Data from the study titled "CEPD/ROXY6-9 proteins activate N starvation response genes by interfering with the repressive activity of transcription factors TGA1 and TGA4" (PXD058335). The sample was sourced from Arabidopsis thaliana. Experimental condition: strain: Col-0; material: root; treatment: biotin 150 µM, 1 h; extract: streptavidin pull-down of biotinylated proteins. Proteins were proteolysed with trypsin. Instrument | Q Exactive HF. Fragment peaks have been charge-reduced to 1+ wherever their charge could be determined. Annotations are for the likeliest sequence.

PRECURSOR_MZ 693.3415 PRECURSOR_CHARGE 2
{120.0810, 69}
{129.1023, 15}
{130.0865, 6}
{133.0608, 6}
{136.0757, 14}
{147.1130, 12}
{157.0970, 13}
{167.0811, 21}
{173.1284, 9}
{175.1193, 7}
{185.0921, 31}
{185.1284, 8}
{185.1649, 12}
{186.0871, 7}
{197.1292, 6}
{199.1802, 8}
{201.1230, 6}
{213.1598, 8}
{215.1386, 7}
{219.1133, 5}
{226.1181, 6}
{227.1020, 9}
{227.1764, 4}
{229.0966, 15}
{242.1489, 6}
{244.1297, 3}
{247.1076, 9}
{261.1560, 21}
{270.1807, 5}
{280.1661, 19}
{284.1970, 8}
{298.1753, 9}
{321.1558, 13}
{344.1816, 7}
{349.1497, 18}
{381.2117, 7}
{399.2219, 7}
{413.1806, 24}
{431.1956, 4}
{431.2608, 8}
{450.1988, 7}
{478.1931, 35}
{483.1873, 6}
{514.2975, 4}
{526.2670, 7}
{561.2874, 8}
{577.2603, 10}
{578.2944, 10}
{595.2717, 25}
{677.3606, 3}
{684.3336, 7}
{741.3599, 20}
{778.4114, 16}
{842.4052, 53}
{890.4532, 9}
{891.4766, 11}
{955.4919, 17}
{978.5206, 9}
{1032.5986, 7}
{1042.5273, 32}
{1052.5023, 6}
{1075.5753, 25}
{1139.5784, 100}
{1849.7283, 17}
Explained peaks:
  147.11 y(1)+
  261.16 y(2)+
  431.26 y(4)+
  578.29 y(5)+
  741.36 y(6)+
  842.41 y(7)+
  955.49 y(8)+
  1042.53 y(9)+
  1139.58 y(10)+
  247.11 b(2)+
  431.20 b(4)+
  129.10 y(1)-H2O+
  130.09 y(1)-NH3+
  244.13 y(2)-NH3+
  514.30 y(5)-CH4SO+
  677.36 y(6)-CH4SO+
  778.41 y(7)-CH4SO+
  978.52 y(9)-CH4SO+
  1075.58 y(10)-CH4SO+
  561.29 y(10)-H2O++
  229.10 b(2)-H2O+
  413.18 b(4)-H2O+
  526.27 b(5)-H2O+
  219.11 a(2)+
  684.33 parent-H2O++
  157.10 int(PS-CO)
  167.08 int(PS-H2O)
  173.13 int(SI-CO)
  185.09 int(PS)
  197.13 int(IT-H2O)
  201.12 int(SI)
  215.14 int(IT)
  280.17 int(PSI-H2O)
  298.18 int(PSI)
  399.22 int(PSIT)
  483.19 int(TYM(+15.99)A)
  120.08 imm. F
  136.08 imm. Y
Candidate: (+27.99)-AFPSITYM(+15.99)AVNK
Confidence: fairly high
Modified residues: formylation on the N-terminus and oxidation on M8 | Formula: C63H96N14O19S | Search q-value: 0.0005 | Order taken from the database: A1-F2, A9-V10